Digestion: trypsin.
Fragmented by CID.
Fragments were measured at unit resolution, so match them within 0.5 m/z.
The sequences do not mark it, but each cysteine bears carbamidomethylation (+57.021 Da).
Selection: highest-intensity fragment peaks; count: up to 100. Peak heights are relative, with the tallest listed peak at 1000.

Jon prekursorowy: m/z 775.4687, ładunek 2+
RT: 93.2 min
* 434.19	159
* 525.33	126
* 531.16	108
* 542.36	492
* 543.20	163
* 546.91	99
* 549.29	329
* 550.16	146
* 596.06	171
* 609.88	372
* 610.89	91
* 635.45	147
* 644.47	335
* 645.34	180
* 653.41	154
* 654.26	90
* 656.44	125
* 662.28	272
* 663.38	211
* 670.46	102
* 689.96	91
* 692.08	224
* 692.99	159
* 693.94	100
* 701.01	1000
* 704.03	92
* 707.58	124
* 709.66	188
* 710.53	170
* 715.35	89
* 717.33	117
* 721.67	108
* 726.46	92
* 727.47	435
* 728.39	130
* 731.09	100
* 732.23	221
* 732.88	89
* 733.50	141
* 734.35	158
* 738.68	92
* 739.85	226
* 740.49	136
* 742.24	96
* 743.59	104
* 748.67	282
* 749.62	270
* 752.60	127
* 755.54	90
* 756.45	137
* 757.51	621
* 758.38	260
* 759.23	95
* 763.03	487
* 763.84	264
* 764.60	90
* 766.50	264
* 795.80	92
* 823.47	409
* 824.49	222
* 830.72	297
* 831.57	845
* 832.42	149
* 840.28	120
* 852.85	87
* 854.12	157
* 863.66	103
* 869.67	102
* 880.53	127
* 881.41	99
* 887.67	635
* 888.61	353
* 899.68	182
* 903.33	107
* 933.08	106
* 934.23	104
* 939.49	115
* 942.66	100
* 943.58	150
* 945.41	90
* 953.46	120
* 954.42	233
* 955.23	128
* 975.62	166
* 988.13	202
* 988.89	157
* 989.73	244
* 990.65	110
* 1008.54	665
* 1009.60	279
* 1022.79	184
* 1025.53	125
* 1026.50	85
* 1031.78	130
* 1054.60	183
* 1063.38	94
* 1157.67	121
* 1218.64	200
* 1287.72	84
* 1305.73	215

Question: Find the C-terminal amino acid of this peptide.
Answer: L/I (leucine or isoleucine).

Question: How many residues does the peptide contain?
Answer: 17 residues in total.

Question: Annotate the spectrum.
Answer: 525.33 [b6], 542.36 [y5], 543.20 [y5 13C], 653.41 [b8], 670.46 [y6], 727.47 [y7], 728.39 [y7 13C], 766.50 [prec-H2O²⁺], 823.47 [b10], 824.49 [b10 13C], 880.53 [b11], 1008.54 [b12], 1009.60 [b12 13C], 1025.53 [y11], 1026.50 [y11 13C], 1218.64 [b14], 1287.72 [b15-H2O], 1305.73 [b15]

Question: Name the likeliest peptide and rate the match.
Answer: VAILGAAGGIGQPLSLL
Match probability: 99%

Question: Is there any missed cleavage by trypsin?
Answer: Zero.

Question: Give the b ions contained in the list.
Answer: b6, b8, b10, b11, b12, b14 and b15.

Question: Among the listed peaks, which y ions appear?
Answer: y5, y6, y7 and y11.

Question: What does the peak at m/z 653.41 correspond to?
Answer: m/z: 653.41 | Ion: b8 | Description: the first 8 residues (VAILGAAG), charge 1+